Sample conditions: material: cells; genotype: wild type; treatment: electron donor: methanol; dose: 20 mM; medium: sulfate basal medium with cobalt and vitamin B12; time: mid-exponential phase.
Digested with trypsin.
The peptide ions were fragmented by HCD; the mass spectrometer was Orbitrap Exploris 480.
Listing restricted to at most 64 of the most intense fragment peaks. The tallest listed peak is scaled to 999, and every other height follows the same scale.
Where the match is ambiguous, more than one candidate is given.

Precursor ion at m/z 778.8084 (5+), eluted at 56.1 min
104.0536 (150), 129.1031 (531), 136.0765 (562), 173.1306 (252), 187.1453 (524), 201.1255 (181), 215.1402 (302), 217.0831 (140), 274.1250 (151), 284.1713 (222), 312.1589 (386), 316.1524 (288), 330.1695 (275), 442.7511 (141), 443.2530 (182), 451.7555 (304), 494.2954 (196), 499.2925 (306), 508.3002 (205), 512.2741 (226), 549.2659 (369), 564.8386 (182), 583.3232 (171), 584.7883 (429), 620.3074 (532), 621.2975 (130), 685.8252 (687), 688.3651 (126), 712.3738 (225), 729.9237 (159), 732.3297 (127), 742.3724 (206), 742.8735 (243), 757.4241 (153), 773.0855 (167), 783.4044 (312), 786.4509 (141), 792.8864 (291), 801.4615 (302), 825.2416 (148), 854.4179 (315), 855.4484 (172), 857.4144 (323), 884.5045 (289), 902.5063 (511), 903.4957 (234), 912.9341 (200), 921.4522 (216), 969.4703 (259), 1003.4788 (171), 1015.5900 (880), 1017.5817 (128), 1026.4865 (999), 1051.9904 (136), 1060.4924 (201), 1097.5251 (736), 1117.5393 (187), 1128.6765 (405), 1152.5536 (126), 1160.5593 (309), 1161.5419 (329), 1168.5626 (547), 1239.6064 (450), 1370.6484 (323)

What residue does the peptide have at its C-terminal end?
K = lysine.

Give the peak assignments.
y2 = 284.1713; y5 = 583.3232; y6 = 712.3738; y7 = 783.4044; y9 = 969.4703; y10 = 1026.4865; y11 = 1097.5251; y11++ = 549.2659; y12 = 1168.5626; y12++ = 584.7883; y13 = 1239.6064; y13++ = 620.3074; y14 = 1370.6484; y14++ = 685.8252; y15++ = 742.3724; y16++ = 792.8864; y17++ = 857.4144; y18++ = 921.4522; y20++ = 1060.4924; y22++ = 1160.5593; b2 = 215.1402; b8 = 902.5063; b8++ = 451.7555; b9 = 1015.5900; b9++ = 508.3002; b10 = 1128.6765; b10++ = 564.8386; y1-H2O = 129.1031; y18-NH3++ = 912.9341; y20-NH3++ = 1051.9904; b8-H2O = 884.5045; b8-H2O++ = 442.7511; b9-H2O++ = 499.2925; a2 = 187.1453; SL-CO internal = 173.1306; SL internal = 201.1255; DT internal = 217.0831; MAA internal = 274.1250; LDT-H2O internal = 312.1589; IDS internal = 316.1524; LDT internal = 330.1695; ILDT internal = 443.2530; immonium M = 104.0536; immonium Y = 136.0765; y15++ 13C = 742.8735

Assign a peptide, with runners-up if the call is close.
TIKPFIDSLILDTISLDYQETIMAAAGDAAEDALHK
Assignment confidence: 99%
Alternative assignments: nothing close